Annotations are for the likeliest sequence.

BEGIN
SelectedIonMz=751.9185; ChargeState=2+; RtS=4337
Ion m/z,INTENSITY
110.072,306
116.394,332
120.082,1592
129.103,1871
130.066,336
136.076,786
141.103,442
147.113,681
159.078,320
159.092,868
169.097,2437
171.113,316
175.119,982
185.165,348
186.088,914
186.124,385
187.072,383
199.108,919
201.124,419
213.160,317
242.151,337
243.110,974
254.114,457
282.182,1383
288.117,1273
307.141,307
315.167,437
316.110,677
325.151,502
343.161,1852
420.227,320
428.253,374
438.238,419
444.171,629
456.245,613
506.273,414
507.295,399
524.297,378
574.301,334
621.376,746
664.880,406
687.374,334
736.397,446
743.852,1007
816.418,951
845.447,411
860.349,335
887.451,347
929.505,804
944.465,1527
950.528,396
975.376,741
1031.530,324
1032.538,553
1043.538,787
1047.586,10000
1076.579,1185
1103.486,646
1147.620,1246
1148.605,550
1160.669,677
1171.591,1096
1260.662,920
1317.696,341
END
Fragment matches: y1 175.119, y5 621.376, y6 736.397, y8 950.528, y9 1047.586, y9²⁺ 524.297, y10 1160.669, y12²⁺ 664.880, b4 343.161, b5 456.245, b3-H2O 254.114, b4-H2O 325.151, b5-H2O 438.238, a4 315.167, a5 428.253, int PAL 282.182, F immonium 120.082
Leading candidate: SSPALPTIDLSVFR [90%]
Formula: C68H111N17O21 | Theoretical neutral mass: 1501.8140 Da | Mass error: +5.6 ppm | From protein: Leucine-rich PPR motif-containing protein, mitochondrial (lrpprc, A0A8N1TT16) | Organism: Danio rerio | Neutral mass: 1501.822 Da | Specificity: one end was not made by the enzyme | Residues the ladder does not order: P3-A4, T7-I8, L10-F13

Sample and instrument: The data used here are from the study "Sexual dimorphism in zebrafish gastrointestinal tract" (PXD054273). organism=Danio rerio. Conditions of this sample: material: gastrointestinal tract. The proteins underwent trypsin digestion. For these measurements the instrument was Q Exactive HF and fragmentation was done by HCD.